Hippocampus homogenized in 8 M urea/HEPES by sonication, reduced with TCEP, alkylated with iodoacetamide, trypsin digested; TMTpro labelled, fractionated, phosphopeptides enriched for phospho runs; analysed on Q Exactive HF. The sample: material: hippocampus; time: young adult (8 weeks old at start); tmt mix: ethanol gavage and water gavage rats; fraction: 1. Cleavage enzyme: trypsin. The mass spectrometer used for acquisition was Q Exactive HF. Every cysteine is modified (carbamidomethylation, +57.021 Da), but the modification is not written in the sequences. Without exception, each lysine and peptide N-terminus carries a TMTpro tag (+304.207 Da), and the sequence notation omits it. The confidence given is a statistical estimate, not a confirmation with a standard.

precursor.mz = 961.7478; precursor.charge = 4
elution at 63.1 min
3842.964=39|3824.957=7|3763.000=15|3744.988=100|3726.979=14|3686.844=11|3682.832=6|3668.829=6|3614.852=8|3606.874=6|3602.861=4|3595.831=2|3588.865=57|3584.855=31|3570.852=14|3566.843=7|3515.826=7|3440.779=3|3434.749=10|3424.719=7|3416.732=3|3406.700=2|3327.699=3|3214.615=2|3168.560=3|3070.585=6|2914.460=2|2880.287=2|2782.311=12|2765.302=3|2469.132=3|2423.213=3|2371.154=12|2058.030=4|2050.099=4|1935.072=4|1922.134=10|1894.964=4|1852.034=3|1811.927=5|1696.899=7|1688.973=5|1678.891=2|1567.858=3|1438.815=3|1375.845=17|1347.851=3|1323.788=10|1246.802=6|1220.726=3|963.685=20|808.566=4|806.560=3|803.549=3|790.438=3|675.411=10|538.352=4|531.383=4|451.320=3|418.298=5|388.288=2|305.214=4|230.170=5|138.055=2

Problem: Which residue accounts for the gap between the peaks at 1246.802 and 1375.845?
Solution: Delta = 129.043; match: glutamate (E) (residue mass 129.043).

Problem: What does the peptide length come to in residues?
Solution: Residues: 22.

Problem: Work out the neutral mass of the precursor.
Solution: Using (m/z − 1.00728) × 4, the mass is 3842.962 Da.

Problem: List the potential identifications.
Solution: LLKPGEEPSEYT[Phospho]DEEDTKDHSK
How sure: confident, 98%

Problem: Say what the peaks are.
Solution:
  451.320 y1
  538.352 y2
  675.411 y3
  790.438 y4
  1323.788 y6
  1438.815 y7
  1567.858 y8
  1696.899 y9
  1811.927 y10
  2469.132 y15
  418.298 b1
  531.383 b2
  963.685 b3
  1246.802 b6
  1375.845 b7
  1688.973 b10
  1852.034 b11
  1678.891 y9-H2O
  1894.964 y11-H3PO4
  2058.030 y12-H3PO4
  2371.154 y15-H3PO4
  1935.072 b12-H3PO4
  2050.099 b13-H3PO4
  2423.213 b16-H3PO4
  1347.851 a7
  305.214 intact tag

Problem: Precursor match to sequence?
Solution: Compared with the calculated m/z (961.7475), the error amounts to +0.3 ppm.

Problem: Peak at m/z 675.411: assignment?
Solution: The peak at m/z 675.411 is y3: the last 3 residues (HSK), charge 1+.

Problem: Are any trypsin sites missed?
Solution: Yes: after K18 (1 in all).

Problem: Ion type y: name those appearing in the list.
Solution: y1, y2, y3, y4, y6, y7, y8, y9, y10 and y15.